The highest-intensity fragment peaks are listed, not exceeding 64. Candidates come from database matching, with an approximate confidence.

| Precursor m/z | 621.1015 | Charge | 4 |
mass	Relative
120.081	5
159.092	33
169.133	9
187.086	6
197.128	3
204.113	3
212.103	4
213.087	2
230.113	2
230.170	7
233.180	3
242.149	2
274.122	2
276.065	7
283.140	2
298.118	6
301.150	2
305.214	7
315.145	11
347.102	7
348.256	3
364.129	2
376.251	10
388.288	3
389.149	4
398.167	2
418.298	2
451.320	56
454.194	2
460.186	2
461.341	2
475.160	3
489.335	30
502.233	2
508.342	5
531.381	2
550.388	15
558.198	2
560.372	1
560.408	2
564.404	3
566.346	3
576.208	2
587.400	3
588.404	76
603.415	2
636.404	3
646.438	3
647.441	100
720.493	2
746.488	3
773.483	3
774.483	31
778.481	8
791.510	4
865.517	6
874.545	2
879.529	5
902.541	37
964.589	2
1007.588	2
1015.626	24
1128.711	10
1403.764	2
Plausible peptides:
1. (tmtpro)-AIVWQLLC(cam)DAQTMPVK(tmtpro) (0.99)
Modifications: a TMTpro tag on the N-terminus, carbamidomethylation on C8 and a TMTpro tag on K16
Chemical formula: C100[13C]14H187N23[15N]4O29S2
Backbone bonds with an ion: 14 of 15
Protein's organism: Rattus norvegicus
Precursor neutral mass: 2480.377 Da
Labelled peaks: 647.44 y3; 588.40 b3; 451.32 y1; 902.54 b5; 159.09 Imm-W; 774.48 b4; 489.34 b2; 1015.63 b6; 550.39 y2; 315.15 int(WQ); 376.25 b1; 1128.71 b7; 169.13 int(PV-CO); 778.48 y4; 347.10 int(C(cam)DA); 276.07 int(C(cam)D); 305.21 intact tag; 879.53 y5; 389.15 int(LC(cam)D); 212.10 int(QT-H2O); 475.16 int(C(cam)DAQ); 197.13 int(PV); 348.26 a1; 746.49 a4; 560.41 a3; 460.19 int(LC(cam)DA); 1403.76 b9; 283.14 int(AQT-H2O); 274.12 int(LC(cam)); 461.34 a2; 874.55 a5; 230.11 int(QT); 301.15 int(AQT); 1007.59 y6; 502.23 int(LLC(cam)D); 242.15 int(QL)

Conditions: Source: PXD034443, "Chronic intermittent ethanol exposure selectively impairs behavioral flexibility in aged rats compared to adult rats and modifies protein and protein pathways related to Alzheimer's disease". In terms of species, the sample is from Rattus norvegicus. Conditions of this sample: material: hippocampus; time: young adult (8 weeks old at start); tmt mix: ethanol gavage and water gavage rats; fraction: 24. The digesting enzyme was trypsin. Tandem mass spectra were obtained on Q Exactive HF.